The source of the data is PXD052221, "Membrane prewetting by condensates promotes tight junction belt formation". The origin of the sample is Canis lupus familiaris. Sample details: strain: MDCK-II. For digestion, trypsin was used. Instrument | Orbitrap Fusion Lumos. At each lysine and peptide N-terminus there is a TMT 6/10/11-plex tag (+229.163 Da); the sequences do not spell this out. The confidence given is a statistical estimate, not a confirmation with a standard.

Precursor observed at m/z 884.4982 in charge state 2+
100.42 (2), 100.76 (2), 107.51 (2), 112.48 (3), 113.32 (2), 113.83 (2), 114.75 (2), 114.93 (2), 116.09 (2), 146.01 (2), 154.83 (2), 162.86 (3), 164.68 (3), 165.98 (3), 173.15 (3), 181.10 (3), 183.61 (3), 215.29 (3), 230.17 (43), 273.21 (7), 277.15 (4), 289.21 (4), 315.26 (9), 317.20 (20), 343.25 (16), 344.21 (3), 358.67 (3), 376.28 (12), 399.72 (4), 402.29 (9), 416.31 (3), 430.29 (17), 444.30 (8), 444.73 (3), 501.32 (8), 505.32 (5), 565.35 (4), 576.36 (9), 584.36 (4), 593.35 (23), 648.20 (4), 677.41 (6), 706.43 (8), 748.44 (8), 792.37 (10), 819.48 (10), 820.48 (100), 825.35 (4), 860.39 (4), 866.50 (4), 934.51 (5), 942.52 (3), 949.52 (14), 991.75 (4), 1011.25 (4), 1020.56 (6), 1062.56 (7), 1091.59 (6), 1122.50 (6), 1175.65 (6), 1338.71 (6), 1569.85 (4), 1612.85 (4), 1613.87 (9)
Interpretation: SIYLQDAATAEK (prob. 99%)
Mods: only the fixed ones
Error: -0.1 ppm
From protein: Vacuolar protein sorting 13 homolog C (VPS13C, A0A8C0MZ44)
Peak annotations: 230.17 whole tag; 593.35 b3; 317.20 b1; 430.29 b2; 949.52 b6; 376.28 y1; 819.48 y6; 402.29 a2; 576.36 y3; 706.43 b4; 748.44 y5; 1062.56 y8; 677.41 y4; 1175.65 y9; 1091.59 b8; 1338.71 y10; 1020.56 b7; 934.51 y7; 505.32 y2; 565.35 a3; 289.21 a1